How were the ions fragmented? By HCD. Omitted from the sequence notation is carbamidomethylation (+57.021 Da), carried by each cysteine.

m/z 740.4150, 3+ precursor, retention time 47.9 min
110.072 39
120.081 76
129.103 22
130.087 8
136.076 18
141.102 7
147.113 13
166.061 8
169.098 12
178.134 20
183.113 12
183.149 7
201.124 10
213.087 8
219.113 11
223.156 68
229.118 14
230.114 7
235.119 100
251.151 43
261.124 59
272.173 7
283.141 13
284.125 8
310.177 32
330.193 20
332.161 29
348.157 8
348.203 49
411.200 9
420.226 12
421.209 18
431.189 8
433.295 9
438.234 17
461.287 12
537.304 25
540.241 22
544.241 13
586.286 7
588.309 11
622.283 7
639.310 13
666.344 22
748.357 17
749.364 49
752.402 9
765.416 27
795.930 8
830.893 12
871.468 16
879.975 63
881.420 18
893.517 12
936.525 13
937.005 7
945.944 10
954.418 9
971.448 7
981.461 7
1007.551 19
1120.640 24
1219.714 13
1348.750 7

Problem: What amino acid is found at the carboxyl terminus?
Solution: It is lysine (K).

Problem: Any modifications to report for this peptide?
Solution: The answer is no.

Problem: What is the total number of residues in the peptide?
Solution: Number of residues: 19.

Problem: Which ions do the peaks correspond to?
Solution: immonium H (110.072), y(1)-H2O (129.103), y(1)-NH3 (130.087), immonium Y (136.076), y(1) (147.113), a(2) (183.149), int. PAN (283.141), y(2) (310.177), b(3)-H2O (330.193), b(3) (348.203), int. PANQ (411.200), y(3)-H2O (420.226), y(3)-NH3 (421.209), a(4) (433.295), y(3) (438.234), b(4) (461.287), y(4) (537.304), int. PANQE (540.241), int. PANQEV (639.310), y(5) (666.344), y(6) (765.416), y(13)^2 (795.930), b(8) (871.468), y(15)^2 (879.975), y(7) (893.517), y(16)^2 (936.525), y(8) (1007.551), y(9) (1120.640), y(10) (1219.714), y(11) (1348.750)

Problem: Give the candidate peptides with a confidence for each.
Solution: IPHIPANQEVLNKVEVQYK
How sure: high, 99%
Lower-ranked matches: none

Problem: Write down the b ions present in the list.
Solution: b3, b4 and b8.

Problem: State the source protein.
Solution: Adenylosuccinate synthetase isozyme 2 (ADSS2, P30520), residues 385 to 403.

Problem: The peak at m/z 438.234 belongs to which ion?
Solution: The ion y(3) gives the peak at m/z 438.234; it corresponds to the last 3 residues (QYK), charge 1+.

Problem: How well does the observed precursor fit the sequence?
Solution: The calculated m/z is 740.4109, so the error is +5.5 ppm.